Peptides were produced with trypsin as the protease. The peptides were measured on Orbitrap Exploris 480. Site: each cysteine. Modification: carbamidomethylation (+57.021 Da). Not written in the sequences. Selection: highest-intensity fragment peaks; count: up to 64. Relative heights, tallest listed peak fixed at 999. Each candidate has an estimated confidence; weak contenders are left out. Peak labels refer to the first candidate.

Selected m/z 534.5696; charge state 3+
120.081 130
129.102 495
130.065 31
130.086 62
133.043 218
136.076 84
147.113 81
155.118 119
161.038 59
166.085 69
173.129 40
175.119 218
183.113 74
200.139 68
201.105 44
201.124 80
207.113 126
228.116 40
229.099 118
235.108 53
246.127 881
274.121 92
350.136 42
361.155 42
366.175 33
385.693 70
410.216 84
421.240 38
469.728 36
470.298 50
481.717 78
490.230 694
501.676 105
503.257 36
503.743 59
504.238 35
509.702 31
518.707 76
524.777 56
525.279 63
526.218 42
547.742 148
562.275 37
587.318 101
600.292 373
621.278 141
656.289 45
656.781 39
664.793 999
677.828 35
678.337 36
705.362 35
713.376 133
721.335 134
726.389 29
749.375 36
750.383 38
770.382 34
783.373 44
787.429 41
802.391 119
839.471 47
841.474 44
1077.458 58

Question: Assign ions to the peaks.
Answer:
120.081: Imm-F
133.043: a1
136.076: Imm-Y
173.129: int(LS-28)
175.119: y1
183.113: int(LS-18)
201.124: int(LS)
207.113: int(SF-28)
235.108: int(SF)
246.127: a2
274.121: b2
350.136: int(SFD)
361.155: b3
410.216: y6^2
481.717: y7-17^2
490.230: y7^2
547.742: y8^2
621.278: y9^2
664.793: y10^2
721.335: y11^2
802.391: y6-17
1077.458: y8-17

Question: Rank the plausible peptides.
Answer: CLSFDCPNNYRR (confidence 99%)

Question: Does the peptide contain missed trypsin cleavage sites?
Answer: The enzyme failed to cut after R11, giving a count of 1.